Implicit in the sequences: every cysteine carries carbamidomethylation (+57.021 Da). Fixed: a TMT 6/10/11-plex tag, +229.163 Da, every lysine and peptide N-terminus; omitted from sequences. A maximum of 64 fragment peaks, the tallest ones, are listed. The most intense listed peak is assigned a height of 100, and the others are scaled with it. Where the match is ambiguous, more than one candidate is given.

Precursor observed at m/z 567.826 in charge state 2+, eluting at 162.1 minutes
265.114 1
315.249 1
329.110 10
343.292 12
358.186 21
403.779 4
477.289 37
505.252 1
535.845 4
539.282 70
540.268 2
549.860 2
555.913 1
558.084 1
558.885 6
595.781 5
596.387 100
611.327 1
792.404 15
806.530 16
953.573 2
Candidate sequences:
- IPGVPIM(ox)Y, 0.99
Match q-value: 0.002; Protein match: rRNA-processing protein FCF1 homolog (FCF1, Q9Y324); Protein's organism: Homo sapiens; Neutral mass: 1133.637 Da; Cleavage: one end was not made by the enzyme; Order not shown by the fragments: P2-V4, P5-I6
Explained peaks:
265.114 1 y2-CH4SO
315.249 1 a1
329.110 10 y2
343.292 12 ?
358.186 21 ?
403.779 4 ?
477.289 37 ?
505.252 1 ?
535.845 4 ?
539.282 70 ?
540.268 2 ?
549.860 2 ?
555.913 1 ?
558.084 1 ?
558.885 6 ?
595.781 5 ?
596.387 100 b4
611.327 1 int. PGVPIM(ox)
792.404 15 y7
806.530 16 b6
953.573 2 b7

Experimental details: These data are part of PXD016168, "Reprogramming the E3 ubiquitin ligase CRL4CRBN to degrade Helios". The sample under study is from Homo sapiens. Conditions of this sample: run type: fraction series; strain: Jurkat; material: cells; health: T-cell acute lymphoblastic leukemia cell line; time: 4 hours; tmt channels: vehicle (DMSO) x3, ALV1 1 µM, ALV2 1 µM; fraction: 3. Digestion: trypsin. Fragmentation by CID; spectra measured on Orbitrap Fusion Lumos.